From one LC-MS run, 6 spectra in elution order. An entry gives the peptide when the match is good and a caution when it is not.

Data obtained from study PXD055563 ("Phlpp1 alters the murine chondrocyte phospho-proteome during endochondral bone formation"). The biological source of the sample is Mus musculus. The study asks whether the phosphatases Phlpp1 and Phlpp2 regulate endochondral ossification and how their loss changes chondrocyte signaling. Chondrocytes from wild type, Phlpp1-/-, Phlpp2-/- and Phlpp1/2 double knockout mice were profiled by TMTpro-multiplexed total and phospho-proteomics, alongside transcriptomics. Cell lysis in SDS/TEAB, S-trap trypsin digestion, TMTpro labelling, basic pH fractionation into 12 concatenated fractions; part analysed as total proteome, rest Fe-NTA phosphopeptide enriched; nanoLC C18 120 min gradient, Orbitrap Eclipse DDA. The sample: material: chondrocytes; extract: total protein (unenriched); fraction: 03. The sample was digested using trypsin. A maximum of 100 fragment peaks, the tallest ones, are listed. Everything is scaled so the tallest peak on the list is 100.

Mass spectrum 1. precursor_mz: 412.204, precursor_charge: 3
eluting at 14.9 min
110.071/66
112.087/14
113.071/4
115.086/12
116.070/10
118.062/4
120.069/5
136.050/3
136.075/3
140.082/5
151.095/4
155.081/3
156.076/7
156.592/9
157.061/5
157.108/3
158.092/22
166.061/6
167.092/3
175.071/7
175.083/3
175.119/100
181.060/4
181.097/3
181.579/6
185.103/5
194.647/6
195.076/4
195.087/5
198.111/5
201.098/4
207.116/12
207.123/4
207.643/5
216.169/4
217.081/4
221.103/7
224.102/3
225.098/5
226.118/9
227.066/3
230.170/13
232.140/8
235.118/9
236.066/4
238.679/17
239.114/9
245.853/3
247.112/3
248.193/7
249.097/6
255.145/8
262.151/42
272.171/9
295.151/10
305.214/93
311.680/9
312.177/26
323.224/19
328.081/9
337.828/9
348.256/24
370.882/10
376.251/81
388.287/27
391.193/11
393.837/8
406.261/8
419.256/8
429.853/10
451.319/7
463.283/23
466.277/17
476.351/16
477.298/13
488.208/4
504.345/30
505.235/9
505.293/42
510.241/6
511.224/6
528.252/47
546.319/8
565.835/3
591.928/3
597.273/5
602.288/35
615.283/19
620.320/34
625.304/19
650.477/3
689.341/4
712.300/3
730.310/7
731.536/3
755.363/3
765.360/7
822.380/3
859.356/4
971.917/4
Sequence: [+304.2071]-AEDSN[+0.9840]THR [high, 99%]
Explained intensity: 53%
Measured neutral mass: 1233.590 Da
Peak labels: y1 at 175.12, y2 at 312.18, y2^2 at 156.59, y3^2 at 207.12, y4 at 528.25, y5 at 615.28, y6 at 730.31, y7 at 859.36, b1 at 376.25, b2 at 505.29, b3 at 620.32, b5 at 822.38, y1-18 at 157.11, y1-17 at 158.09, y2-17 at 295.15, y3-18^2 at 198.11, y4-18 at 510.24, y4-17 at 511.22, y5-18 at 597.27, y6-18 at 712.30, b4-18 at 689.34, a1 at 348.26, a2 at 477.30, int. N[+0.9840]T at 217.08, int. TH-18 at 221.10, int. TH at 239.11, H immonium at 110.07, R-17 immonium at 112.09, cleaved tag at 305.21

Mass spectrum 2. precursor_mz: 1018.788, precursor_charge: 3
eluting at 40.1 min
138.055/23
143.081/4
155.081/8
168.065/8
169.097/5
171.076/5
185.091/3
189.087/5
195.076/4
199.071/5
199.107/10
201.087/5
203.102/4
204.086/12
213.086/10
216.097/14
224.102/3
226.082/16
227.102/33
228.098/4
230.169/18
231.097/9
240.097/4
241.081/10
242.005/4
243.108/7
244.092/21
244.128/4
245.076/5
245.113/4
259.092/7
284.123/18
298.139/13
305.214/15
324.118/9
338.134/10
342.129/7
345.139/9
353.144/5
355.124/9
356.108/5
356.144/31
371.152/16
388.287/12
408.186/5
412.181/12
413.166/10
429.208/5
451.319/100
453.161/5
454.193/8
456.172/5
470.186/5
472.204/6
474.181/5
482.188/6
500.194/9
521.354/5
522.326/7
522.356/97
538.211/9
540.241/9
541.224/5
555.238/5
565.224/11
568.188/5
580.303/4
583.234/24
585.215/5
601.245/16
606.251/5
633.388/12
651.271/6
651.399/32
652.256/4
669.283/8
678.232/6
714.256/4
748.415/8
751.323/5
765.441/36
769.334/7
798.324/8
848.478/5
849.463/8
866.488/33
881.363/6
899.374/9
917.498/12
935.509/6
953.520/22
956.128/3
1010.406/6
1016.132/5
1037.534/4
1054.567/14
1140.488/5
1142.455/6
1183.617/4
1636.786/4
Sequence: TSGPEEPAENQEETENEETSTNEAK[+304.2071] [high, 99%]
Explained intensity: 69%
Measured neutral mass: 3053.342 Da
Peak labels: y1 at 451.32, y2 at 522.36, y3 at 651.40, y4 at 765.44, y5 at 866.49, y6 at 953.52, y7 at 1054.57, y8 at 1183.62, b2 at 189.09, b5 at 472.20, b6 at 601.25, b8 at 769.33, b11 at 1140.49, y3-18 at 633.39, y4-17 at 748.42, y5-18 at 848.48, y5-17 at 849.46, y6-18 at 935.51, y7-17 at 1037.53, b2-18 at 171.08, b3-18 at 228.10, b5-18 at 454.19, b6-18 at 583.23, b8-18 at 751.32, int. GP at 155.08, int. PA at 169.10, int. PE-28 at 199.11, int. AE at 201.09, int. ET-28 at 203.10, int. ET-18 at 213.09, int. TN at 216.10, int. EN-18 at 226.08, int. PE at 227.10, int. ET at 231.10, int. EE-18 at 241.08, int. NQ at 243.11, int. EN at 244.09, int. EE at 259.09, int. GPE at 284.12, int. EPA at 298.14, int. PEE-18 at 338.13, int. TEN at 345.14, int. PEE at 356.14, int. PAEN at 412.18, int. GPEE at 413.17, int. ETEN at 474.18, int. PAENQ at 540.24, int. PAENQE at 669.28, cleaved tag at 305.21

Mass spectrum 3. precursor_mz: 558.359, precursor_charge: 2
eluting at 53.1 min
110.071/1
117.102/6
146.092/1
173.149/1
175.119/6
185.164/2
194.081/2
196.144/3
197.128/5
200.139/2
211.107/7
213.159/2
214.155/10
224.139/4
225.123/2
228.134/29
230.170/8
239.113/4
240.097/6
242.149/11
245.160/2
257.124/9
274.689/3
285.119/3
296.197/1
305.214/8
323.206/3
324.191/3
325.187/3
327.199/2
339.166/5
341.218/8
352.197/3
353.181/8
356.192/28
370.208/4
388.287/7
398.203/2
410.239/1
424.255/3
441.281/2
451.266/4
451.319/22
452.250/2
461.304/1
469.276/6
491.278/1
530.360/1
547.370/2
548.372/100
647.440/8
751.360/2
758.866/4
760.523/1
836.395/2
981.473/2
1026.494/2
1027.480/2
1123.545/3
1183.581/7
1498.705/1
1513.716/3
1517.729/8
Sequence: VQQLVPK[+304.2071] [high, 98%]
Explained intensity: 69%
Measured neutral mass: 1114.703 Da
Peak labels: y1 at 451.32, y2 at 548.37, y3 at 647.44, y4 at 760.52, b2 at 228.13, b3 at 356.19, b4 at 469.28, y2-18 at 530.36, b2-17 at 211.11, b3-17 at 339.17, b4-18 at 451.27, b4-17 at 452.25, a2 at 200.14, a4 at 441.28, int. LV-28 at 185.16, int. VP at 197.13, int. LV at 213.16, int. QL-28 at 214.16, int. QL at 242.15, int. QQ at 257.12, int. QLV at 341.22, int. QQL at 370.21, cleaved tag at 305.21

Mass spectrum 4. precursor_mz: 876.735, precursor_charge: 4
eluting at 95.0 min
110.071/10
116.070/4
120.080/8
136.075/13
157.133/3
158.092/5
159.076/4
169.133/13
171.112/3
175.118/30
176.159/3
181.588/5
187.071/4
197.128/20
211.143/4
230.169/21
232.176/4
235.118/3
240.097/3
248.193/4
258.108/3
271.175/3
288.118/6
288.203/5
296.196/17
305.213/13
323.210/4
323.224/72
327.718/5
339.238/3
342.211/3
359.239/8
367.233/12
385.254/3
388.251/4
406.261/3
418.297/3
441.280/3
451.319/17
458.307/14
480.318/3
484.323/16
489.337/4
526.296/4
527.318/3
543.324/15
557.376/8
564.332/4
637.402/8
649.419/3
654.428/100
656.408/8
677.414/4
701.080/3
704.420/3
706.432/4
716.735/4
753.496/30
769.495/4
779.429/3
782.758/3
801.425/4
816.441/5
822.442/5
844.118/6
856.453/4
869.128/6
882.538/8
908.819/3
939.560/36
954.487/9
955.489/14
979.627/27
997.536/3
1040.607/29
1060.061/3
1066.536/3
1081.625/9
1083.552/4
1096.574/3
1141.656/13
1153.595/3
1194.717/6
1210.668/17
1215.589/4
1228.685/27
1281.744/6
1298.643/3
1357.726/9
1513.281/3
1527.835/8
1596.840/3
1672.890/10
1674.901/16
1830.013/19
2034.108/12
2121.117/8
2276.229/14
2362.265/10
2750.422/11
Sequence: [+304.2071]-VIHSLAEGAERPAEISEPRDSAGLLDPVLR isolated at M+2 [low, 60%]
Measured neutral mass: 3502.911 Da (M+2 peak)
Peak labels: y1 at 175.12, y2 at 288.20, y4 at 484.32, y8 at 882.54, y10 at 1040.61, b3 at 654.43, b3^2 at 327.72, y1-17 at 158.09, y2-17 at 271.18, int. AEG-18 at 240.10, int. AEG at 258.11, H immonium at 110.07, cleaved tag at 305.21

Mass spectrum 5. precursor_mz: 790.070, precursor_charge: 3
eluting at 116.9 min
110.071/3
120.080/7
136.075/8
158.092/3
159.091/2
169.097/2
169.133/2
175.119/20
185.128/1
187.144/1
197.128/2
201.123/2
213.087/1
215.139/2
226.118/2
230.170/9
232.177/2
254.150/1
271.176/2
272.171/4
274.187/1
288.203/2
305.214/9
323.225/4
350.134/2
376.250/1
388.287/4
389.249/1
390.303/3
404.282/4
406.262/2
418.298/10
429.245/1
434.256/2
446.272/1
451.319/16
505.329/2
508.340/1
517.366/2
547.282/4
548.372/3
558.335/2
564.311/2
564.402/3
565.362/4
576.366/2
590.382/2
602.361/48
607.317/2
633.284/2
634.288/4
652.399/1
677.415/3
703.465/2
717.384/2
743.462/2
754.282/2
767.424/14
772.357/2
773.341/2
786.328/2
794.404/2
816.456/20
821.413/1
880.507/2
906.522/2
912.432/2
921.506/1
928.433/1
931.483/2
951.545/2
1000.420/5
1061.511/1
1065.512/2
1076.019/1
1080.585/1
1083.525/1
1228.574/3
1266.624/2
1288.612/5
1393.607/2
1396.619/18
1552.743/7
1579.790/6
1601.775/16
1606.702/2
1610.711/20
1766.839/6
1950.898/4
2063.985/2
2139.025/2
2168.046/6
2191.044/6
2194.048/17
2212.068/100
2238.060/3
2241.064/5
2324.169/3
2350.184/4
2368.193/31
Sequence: [+304.2071]-ISFDLAEYTADVDGVGTLR, carrying a sodium ion in place of a proton (+21.982 Da) at an undetermined site [fairly high, 90%]
Measured neutral mass: 2367.188 Da
Peak labels: y1 at 175.12, y2 at 288.20, y3 at 389.25, y4 at 446.27, y6 at 602.36, y7 at 717.38, y8 at 816.46, y9 at 931.48, y12 at 1266.62, y15 at 1601.78, y18 at 1950.90, b1 at 418.30, b2 at 505.33, b3 at 652.40, b4 at 767.42, b5 at 880.51, b6 at 951.55, b11 at 1552.74, b13 at 1766.84, y1-17 at 158.09, y2-17 at 271.18, y4-17 at 429.25, a1 at 390.30, precursor at 2368.19, int. SFD at 350.13, F immonium at 120.08, Y immonium at 136.08, cleaved tag at 305.21

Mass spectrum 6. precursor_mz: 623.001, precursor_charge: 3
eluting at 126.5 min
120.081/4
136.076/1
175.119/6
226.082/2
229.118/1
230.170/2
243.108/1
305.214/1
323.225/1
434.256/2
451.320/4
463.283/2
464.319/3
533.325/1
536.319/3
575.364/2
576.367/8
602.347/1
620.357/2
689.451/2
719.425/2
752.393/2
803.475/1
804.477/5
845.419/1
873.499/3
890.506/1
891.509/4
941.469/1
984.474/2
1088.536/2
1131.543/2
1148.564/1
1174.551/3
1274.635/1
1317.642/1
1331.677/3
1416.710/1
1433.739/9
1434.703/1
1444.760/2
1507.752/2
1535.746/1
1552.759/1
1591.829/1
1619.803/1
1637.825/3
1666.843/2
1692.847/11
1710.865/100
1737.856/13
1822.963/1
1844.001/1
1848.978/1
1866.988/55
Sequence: [+304.2071]-EVSVFGAVSELFTR, carrying a sodium ion in place of a proton (+21.982 Da) at an undetermined site [fairly high, 90%]
Measured neutral mass: 1865.981 Da
Peak labels: y1 at 175.12, y4 at 536.32, y10 at 1148.56, y13 at 1433.74, b1 at 434.26, b2 at 533.33, b3 at 620.36, b4 at 719.43, b10 at 1331.68, b11 at 1444.76, b12 at 1591.83, y9-17 at 984.47, y10-17 at 1131.54, y12-17 at 1317.64, y13-17 at 1416.71, b3-18 at 602.35, precursor at 1866.99, F immonium at 120.08, cleaved tag at 305.21